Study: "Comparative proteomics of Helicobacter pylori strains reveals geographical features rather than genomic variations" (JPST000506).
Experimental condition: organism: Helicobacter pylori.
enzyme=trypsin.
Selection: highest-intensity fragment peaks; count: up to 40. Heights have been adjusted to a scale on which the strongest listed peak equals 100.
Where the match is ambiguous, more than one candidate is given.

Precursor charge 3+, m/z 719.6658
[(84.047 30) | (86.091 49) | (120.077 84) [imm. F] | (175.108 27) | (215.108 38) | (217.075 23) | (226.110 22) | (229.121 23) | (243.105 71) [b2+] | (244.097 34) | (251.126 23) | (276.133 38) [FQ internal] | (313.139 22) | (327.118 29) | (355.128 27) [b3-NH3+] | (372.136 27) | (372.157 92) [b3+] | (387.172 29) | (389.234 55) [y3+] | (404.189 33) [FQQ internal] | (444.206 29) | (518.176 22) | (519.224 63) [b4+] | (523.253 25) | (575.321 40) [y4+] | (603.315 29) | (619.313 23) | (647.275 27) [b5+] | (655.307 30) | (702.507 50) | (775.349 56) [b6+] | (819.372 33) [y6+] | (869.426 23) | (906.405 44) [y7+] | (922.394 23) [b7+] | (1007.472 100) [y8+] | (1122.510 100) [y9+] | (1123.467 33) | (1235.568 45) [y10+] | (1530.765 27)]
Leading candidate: [+57.0215]-NAEFQQFLDTSDEWIEK (confidence 0.70)